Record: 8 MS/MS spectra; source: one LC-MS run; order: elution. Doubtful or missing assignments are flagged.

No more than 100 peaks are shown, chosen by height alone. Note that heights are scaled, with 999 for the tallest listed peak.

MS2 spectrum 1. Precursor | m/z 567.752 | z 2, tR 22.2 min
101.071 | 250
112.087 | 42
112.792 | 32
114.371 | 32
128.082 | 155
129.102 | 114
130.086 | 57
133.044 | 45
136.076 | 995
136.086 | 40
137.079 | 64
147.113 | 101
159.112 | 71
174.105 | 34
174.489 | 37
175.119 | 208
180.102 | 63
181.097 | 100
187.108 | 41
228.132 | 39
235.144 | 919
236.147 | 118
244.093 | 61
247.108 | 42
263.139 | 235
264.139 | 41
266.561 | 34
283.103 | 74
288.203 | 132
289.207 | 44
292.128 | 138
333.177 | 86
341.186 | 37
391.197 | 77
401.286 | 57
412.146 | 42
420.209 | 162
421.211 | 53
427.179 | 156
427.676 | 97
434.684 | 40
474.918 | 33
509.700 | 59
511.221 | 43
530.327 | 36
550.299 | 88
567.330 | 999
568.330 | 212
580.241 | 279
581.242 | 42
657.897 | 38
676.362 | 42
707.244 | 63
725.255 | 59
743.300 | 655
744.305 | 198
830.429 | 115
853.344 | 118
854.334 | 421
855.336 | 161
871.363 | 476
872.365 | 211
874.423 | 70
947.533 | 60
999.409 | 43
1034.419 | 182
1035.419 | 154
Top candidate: VYQYC(+57.02)SGEK selected as M+1 (almost certain, 99%)
Interpreted peaks:
m/z 101.071: imm Q
m/z 129.102: y1-18
m/z 130.086: y1-17
m/z 133.044: imm C(cam)
m/z 136.076: imm Y
m/z 137.079: imm Y iso1
m/z 147.113: y1
m/z 235.144: a2
m/z 236.147: a2 iso1
m/z 263.139: b2
m/z 292.128: internal-YQ
m/z 333.177: y3
m/z 391.197: b3
m/z 420.209: y4
m/z 421.211: y4 iso1
m/z 427.179: y7-18^2+
m/z 427.676: y7-18^2+ iso1
m/z 580.241: y5
m/z 581.242: y5 iso1
m/z 743.300: y6
m/z 744.305: y6 iso1
m/z 853.344: y7-18
m/z 854.334: y7-17
m/z 855.336: y7-17 iso1
m/z 871.363: y7
m/z 872.365: y7 iso1
m/z 1034.419: y8
m/z 1035.419: y8 iso1

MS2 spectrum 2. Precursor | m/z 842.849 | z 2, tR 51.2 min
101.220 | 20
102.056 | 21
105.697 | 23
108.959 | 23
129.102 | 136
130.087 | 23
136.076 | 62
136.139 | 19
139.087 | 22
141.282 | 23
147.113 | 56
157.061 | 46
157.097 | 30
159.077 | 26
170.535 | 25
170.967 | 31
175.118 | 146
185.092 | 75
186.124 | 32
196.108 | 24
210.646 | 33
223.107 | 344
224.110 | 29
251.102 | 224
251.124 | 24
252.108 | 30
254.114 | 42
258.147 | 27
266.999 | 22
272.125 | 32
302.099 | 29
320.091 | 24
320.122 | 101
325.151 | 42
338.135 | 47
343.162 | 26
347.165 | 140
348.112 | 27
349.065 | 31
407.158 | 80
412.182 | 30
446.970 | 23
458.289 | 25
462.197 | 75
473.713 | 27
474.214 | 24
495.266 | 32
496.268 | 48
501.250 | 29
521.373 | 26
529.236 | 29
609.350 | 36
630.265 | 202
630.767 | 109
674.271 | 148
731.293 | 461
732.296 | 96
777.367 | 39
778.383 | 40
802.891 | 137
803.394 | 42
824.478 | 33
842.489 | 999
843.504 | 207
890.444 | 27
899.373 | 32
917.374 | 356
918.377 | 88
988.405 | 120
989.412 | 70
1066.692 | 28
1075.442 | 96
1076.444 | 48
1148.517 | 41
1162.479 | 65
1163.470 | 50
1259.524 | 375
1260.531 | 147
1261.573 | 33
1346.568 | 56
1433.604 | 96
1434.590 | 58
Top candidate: SYSSPSSAWGPDDGDR selected as M+1 (almost certain, 99%)
Interpreted peaks:
m/z 136.076: imm Y
m/z 157.097: internal-SP-28
m/z 159.077: internal-SA
m/z 175.118: y1
m/z 185.092: internal-SP
m/z 223.107: a2
m/z 224.110: a2 iso1
m/z 251.102: b2
m/z 252.108: b2 iso1
m/z 254.114: internal-SSP-18
m/z 272.125: internal-SSP
m/z 320.122: b3-18
m/z 338.135: b3
m/z 343.162: internal-PSSA
m/z 347.165: y3
m/z 407.158: b4-18
m/z 462.197: y4
m/z 529.236: internal-PSSAW
m/z 630.265: y12^2+
m/z 630.767: y12^2+ iso1
m/z 674.271: y6
m/z 731.293: y7
m/z 732.296: y7 iso1
m/z 899.373: y8-18
m/z 917.374: y8
m/z 918.377: y8 iso1
m/z 988.405: y9
m/z 989.412: y9 iso1
m/z 1075.442: y10
m/z 1076.444: y10 iso1
m/z 1162.479: y11
m/z 1259.524: y12
m/z 1260.531: y12 iso1
m/z 1346.568: y13
m/z 1433.604: y14

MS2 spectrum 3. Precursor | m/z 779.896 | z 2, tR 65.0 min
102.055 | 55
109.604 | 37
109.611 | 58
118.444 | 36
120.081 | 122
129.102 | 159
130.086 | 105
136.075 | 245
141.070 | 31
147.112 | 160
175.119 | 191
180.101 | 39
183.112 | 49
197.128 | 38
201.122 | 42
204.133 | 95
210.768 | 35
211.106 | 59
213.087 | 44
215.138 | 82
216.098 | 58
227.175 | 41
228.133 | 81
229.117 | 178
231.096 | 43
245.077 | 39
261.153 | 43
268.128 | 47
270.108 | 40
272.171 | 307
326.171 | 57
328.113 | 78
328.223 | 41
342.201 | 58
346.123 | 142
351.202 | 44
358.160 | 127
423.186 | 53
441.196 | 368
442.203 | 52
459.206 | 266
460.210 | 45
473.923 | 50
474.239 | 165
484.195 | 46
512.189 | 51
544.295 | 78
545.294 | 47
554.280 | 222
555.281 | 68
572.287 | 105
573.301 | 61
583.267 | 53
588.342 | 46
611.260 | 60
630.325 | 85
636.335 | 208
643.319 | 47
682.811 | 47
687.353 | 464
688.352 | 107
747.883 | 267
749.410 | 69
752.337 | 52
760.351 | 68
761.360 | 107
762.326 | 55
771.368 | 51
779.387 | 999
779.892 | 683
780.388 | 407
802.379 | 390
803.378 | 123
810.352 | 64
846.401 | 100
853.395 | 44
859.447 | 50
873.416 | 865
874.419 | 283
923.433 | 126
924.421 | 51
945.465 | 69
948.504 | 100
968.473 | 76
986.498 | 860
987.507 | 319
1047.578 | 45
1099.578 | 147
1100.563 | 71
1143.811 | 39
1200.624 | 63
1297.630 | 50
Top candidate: LDETIIADGGVGGNAR selected as M+1 (almost certain, 99%)
Interpreted peaks:
m/z 102.055: imm E
m/z 175.119: y1
m/z 197.128: internal-TI-18
m/z 201.122: a2
m/z 211.106: b2-18
m/z 213.087: internal-ET-18
m/z 215.138: internal-TI
m/z 227.175: internal-II
m/z 229.117: b2
m/z 231.096: internal-ET
m/z 245.077: internal-DE
m/z 328.113: internal-DET-18
m/z 328.223: internal-TII
m/z 346.123: internal-DET
m/z 358.160: b3
m/z 441.196: b4-18
m/z 442.203: b4-18 iso1
m/z 459.206: b4
m/z 460.210: b4 iso1
m/z 474.239: y5
m/z 544.295: a5
m/z 545.294: a5 iso1
m/z 554.280: b5-18
m/z 555.281: b5-18 iso1
m/z 572.287: b5
m/z 573.301: y6
m/z 630.325: y7
m/z 687.353: y8
m/z 688.352: y8 iso1
m/z 802.379: y9
m/z 803.378: y9 iso1
m/z 873.416: y10
m/z 874.419: y10 iso1
m/z 968.473: y11-18
m/z 986.498: y11
m/z 987.507: y11 iso1
m/z 1099.578: y12
m/z 1200.624: y13

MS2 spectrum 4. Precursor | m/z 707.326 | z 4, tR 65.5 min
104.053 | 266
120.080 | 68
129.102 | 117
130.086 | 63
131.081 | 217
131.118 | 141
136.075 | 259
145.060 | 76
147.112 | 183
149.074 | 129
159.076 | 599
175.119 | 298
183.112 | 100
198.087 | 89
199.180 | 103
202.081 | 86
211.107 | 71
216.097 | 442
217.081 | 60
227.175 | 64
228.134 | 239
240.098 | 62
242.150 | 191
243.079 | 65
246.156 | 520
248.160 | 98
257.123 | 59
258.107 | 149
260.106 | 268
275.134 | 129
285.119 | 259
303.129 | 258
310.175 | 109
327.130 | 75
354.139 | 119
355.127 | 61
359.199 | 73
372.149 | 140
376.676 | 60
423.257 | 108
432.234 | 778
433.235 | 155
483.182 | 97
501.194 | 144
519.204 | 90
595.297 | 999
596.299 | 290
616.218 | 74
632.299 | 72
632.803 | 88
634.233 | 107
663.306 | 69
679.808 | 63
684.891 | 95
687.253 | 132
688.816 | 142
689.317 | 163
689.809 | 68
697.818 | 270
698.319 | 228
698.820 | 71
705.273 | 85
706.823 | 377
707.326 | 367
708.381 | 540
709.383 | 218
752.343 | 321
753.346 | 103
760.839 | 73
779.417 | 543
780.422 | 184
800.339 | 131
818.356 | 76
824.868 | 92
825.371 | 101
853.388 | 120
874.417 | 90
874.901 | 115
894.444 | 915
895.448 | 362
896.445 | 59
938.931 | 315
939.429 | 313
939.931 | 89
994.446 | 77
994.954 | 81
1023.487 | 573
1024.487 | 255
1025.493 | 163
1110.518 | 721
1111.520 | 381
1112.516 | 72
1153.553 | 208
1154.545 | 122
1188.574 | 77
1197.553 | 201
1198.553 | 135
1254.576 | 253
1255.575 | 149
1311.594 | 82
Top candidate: QSSSEWLERGDAMMGHSSMGMGARPK selected as M+3 (more likely than not, 80%)
Interpreted peaks:
m/z 104.053: imm M
m/z 129.102: y1-18
m/z 130.086: y1-17
m/z 147.112: y1
m/z 198.087: b2-18
m/z 216.097: b2
m/z 275.134: a3
m/z 285.119: b3-18
m/z 303.129: b3
m/z 372.149: b4-18
m/z 501.194: b5-18
m/z 519.204: b5
m/z 938.931: y18^2+
m/z 939.429: y18^2+ iso1
m/z 939.931: y18^2+ iso2
m/z 994.446: y19-18^2+
m/z 994.954: y19-18^2+ iso1
m/z 1197.553: y12-18
m/z 1198.553: y12-18 iso1

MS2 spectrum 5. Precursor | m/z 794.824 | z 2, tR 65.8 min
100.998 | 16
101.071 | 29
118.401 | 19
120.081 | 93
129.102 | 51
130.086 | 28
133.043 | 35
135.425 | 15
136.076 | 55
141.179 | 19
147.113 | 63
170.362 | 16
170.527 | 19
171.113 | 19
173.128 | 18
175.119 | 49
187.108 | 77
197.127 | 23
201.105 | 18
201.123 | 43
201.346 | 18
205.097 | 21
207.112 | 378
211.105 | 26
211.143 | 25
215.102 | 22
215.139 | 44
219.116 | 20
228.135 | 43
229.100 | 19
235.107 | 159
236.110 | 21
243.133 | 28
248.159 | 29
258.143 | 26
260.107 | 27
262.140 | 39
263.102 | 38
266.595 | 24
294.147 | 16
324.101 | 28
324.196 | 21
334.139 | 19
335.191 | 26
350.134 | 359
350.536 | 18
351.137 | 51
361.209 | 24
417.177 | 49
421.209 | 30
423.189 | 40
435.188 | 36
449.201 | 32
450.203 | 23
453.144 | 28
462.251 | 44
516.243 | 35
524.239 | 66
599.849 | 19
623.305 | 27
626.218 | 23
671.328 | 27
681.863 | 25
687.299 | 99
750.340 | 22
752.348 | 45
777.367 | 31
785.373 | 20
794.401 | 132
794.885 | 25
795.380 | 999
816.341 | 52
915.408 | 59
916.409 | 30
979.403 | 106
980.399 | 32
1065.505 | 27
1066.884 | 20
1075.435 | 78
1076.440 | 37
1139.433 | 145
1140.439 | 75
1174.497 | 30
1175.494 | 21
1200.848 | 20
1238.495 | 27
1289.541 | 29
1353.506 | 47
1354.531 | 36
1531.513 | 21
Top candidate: SFDVC(+57.02)YEYTM(+15.99)EK selected as M+1 (almost certain, 99%)
Interpreted peaks:
m/z 120.081: imm F
m/z 129.102: y1-18
m/z 130.086: y1-17
m/z 133.043: imm C(cam)
m/z 136.076: imm Y
m/z 147.113: y1
m/z 187.108: internal-DV-28
m/z 207.112: a2
m/z 215.102: internal-DV
m/z 235.107: b2
m/z 236.110: b2 iso1
m/z 258.143: y2-18
m/z 260.107: internal-VC(+57.02)
m/z 263.102: internal-FD
m/z 324.101: internal-C(+57.02)Y
m/z 350.134: b3
m/z 351.137: b3 iso1
m/z 421.209: a4
m/z 423.189: y3
m/z 449.201: b4
m/z 453.144: internal-C(+57.02)YE
m/z 524.239: y4
m/z 623.305: y5-64
m/z 687.299: y5
m/z 752.348: y6-64
m/z 816.341: y6
m/z 915.408: y7-64
m/z 916.409: y7-64 iso1
m/z 979.403: y7
m/z 980.399: y7 iso1
m/z 1075.435: y8-64
m/z 1076.440: y8-64 iso1
m/z 1139.433: y8
m/z 1140.439: y8 iso1
m/z 1174.497: y9-64
m/z 1175.494: y9-64 iso1
m/z 1238.495: y9

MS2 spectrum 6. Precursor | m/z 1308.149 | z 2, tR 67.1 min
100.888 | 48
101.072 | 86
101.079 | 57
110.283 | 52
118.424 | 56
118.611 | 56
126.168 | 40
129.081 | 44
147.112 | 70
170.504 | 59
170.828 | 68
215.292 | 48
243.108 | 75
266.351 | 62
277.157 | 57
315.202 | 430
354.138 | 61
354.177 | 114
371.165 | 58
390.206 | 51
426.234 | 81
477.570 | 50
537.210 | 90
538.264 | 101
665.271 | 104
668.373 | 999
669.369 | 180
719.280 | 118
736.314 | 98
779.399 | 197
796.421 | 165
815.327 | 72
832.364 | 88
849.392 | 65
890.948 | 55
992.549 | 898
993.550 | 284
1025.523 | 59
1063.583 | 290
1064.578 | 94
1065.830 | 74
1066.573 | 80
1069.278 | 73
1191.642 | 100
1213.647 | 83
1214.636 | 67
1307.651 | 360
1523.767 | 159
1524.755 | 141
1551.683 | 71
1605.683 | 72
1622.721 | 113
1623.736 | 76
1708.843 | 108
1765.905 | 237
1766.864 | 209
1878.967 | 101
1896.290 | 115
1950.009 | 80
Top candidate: YMQNQALGGQGFQQAPVQPQQPAK selected as M+1 (almost certain, 99%)
Interpreted peaks:
m/z 101.072: imm Q
m/z 147.112: y1
m/z 243.108: internal-QN
m/z 315.202: y3
m/z 354.177: internal-QPQ
m/z 371.165: internal-QNQ
m/z 426.234: y4-17
m/z 537.210: b4
m/z 665.271: b5
m/z 668.373: y6
m/z 719.280: b6-17
m/z 736.314: b6
m/z 779.399: y7-17
m/z 796.421: y7
m/z 832.364: b7-17
m/z 849.392: b7
m/z 992.549: y9
m/z 993.550: y9 iso1
m/z 1063.583: y10
m/z 1064.578: y10 iso1
m/z 1191.642: y11
m/z 1523.767: y14
m/z 1551.683: b14
m/z 1605.683: b15-17
m/z 1622.721: b15
m/z 1623.736: b15 iso1
m/z 1708.843: y16
m/z 1765.905: y17
m/z 1878.967: y18
m/z 1950.009: y19

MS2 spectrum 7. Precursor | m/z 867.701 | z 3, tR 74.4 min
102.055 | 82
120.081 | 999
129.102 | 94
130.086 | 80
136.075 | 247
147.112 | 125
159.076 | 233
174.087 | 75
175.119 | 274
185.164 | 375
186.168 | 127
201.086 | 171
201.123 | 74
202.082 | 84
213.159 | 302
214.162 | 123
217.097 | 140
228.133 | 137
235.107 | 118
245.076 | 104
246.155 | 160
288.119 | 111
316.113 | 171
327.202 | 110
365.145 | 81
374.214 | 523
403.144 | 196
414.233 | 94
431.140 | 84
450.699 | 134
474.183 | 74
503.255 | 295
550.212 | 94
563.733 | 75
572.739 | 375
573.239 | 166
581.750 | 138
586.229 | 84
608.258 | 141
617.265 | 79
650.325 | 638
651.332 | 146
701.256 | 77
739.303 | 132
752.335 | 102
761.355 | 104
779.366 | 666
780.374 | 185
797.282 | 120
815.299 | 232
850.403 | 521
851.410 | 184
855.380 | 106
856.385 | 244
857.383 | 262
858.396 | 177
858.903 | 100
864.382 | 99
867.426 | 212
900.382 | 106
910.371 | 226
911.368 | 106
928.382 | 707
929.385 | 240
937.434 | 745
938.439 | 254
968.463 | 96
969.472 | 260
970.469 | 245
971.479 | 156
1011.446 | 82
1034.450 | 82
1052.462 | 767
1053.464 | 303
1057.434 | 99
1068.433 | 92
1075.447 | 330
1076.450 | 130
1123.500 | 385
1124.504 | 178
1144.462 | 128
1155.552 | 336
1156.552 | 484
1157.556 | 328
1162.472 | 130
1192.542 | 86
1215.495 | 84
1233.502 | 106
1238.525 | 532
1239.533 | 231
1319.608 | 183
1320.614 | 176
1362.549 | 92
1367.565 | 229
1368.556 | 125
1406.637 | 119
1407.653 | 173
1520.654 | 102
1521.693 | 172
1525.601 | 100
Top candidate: EM(+15.99)THADGGIFSAEDADSAEFEGAAR selected as M+1 (highly likely, 90%); else EMTH(+15.99)ADGGIFSAEDADSAEFEGAAR selected as M+1 (less likely, 10%)
Positional isomers that this scan does not fully resolve.
Interpreted peaks (first sequence):
m/z 102.055: a1
m/z 120.081: imm F
m/z 159.076: internal-SA
m/z 175.119: y1
m/z 201.086: internal-AE
m/z 217.097: internal-FS-18
m/z 228.133: internal-GGI
m/z 235.107: internal-FS
m/z 245.076: internal-ED
m/z 246.155: y2
m/z 288.119: internal-SAE
m/z 316.113: internal-AED
m/z 374.214: y4
m/z 403.144: internal-SAED
m/z 431.140: internal-EDAD
m/z 503.255: y5
m/z 572.739: b11-18^2+
m/z 573.239: b11-18^2+ iso1
m/z 581.750: b11^2+
m/z 586.229: b5
m/z 608.258: b12-18^2+
m/z 617.265: b12^2+
m/z 650.325: y6
m/z 651.332: y6 iso1
m/z 701.256: b6
m/z 739.303: b14^2+
m/z 761.355: y7-18
m/z 779.366: y7
m/z 780.374: y7 iso1
m/z 797.282: b8-18
m/z 815.299: b8
m/z 850.403: y8
m/z 851.410: y8 iso1
m/z 864.382: b9-64
m/z 900.382: a9
m/z 910.371: b9-18
m/z 911.368: b9-18 iso1
m/z 928.382: b9
m/z 929.385: b9 iso1
m/z 937.434: y9
m/z 938.439: y9 iso1
m/z 1011.446: b10-64
m/z 1034.450: y10-18
m/z 1052.462: y10
m/z 1053.464: y10 iso1
m/z 1057.434: b10-18
m/z 1075.447: b10
m/z 1076.450: b10 iso1
m/z 1123.500: y11
m/z 1124.504: y11 iso1
m/z 1144.462: b11-18
m/z 1162.472: b11
m/z 1215.495: b12-18
m/z 1238.525: y12
m/z 1239.533: y12 iso1
m/z 1362.549: b13
m/z 1367.565: y13

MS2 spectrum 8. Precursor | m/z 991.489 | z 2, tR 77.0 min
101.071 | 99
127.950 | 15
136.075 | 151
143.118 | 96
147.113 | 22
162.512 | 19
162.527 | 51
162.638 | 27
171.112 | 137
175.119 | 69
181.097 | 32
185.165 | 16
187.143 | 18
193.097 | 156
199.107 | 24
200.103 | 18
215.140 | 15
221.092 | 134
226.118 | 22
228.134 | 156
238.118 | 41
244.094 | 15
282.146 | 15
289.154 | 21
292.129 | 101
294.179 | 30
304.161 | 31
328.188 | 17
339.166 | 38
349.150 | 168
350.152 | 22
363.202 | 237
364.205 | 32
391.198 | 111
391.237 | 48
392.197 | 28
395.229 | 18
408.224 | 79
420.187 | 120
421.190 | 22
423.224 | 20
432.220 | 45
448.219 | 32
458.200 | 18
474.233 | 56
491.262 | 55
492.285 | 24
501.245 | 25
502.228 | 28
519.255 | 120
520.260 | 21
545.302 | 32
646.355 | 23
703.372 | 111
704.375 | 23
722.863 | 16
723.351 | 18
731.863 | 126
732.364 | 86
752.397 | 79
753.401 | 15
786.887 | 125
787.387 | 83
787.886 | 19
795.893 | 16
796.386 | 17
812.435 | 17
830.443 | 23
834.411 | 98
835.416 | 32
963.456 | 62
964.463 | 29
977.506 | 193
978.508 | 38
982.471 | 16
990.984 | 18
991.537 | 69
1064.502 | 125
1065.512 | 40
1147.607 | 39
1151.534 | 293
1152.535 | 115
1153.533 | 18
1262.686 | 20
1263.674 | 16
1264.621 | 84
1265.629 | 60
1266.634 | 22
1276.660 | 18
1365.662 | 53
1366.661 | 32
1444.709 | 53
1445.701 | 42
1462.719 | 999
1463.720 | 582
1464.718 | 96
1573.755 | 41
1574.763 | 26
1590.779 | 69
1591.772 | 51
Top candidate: LTTENM(+15.99)Q(+0.98)GIPQPYTPFK (about even, 60%); else LTTENM(+15.99)QGIPQPYTPFK selected as M+1 (less likely, 25%); else LTTEN(+0.98)M(+15.99)QGIPQPYTPFK (less likely, 5%)
Interpreted peaks (first sequence):
m/z 101.071: imm Q
m/z 136.075: imm Y
m/z 147.113: y1
m/z 187.143: a2
m/z 215.140: b2
m/z 294.179: y2
m/z 391.237: y3
m/z 492.285: y4
m/z 752.397: y6
m/z 753.401: y6 iso1
m/z 977.506: y8
m/z 978.508: y8 iso1
m/z 982.471: parent-18^2+
m/z 1147.607: y10
m/z 1276.660: y11

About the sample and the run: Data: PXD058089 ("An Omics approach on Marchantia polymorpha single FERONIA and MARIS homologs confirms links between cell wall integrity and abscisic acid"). Biological source: Marchantia polymorpha. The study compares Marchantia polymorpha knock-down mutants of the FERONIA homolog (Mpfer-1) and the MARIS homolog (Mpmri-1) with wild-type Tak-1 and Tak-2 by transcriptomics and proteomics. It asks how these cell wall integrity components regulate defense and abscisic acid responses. The sample: run type: fraction series; material: thallus with rhizoids; pooled conditions: Tak-1, Tak-2, Mpfer-1, Mpmri-1; extract: strong cation exchange fractionation; fraction: SCX fraction 5. For digestion, trypsin was used. These are HCD spectra acquired on Q Exactive Plus.